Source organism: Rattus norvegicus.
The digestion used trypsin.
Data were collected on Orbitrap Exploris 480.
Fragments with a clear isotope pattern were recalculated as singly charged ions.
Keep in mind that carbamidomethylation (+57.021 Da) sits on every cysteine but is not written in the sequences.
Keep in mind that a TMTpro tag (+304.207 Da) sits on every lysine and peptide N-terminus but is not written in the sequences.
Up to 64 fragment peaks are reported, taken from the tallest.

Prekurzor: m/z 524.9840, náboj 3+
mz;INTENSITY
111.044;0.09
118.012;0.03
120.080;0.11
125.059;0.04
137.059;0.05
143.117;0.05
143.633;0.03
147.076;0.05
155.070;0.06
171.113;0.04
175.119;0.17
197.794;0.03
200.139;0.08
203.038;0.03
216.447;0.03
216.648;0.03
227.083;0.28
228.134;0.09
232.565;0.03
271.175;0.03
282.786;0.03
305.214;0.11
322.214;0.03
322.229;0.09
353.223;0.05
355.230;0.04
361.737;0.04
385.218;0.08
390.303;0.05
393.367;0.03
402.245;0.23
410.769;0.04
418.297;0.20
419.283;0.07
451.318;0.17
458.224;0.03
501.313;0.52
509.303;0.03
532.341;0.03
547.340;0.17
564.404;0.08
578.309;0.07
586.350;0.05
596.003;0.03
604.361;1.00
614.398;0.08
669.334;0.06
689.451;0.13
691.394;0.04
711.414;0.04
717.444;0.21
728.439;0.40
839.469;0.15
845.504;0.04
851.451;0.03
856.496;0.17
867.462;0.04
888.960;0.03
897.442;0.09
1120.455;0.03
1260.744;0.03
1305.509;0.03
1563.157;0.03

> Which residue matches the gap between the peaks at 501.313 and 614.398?
The gap equals 113.085 and corresponds to leucine or isoleucine (L/I), which has a residue mass of 113.084.

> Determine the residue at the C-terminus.
R (arginine).

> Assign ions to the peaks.
mz,ion
175.119,y1 +R
402.245,y3 +NL
501.313,y4 +V
614.398,y5 +L
728.439,y6 +N
856.496,y7 +Q
418.297,b1 +I
547.340,b2 +E
604.361,b3 +G
717.444,b4 +L
845.504,b5 +Q
271.175,y2-17
385.218,y3-17
711.414,y6-17
839.469,y7-17
586.350,b3-18
390.303,a1
689.451,a4
143.117,int. GL-28
171.113,int. GL
200.139,int. NL-28
228.134,int. NL
305.214,intact tag

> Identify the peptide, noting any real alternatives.
1. IEGLQNLVNLR [0.99]

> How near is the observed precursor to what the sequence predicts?
By calculation the m/z is 524.9846, which means an error of -1.1 ppm.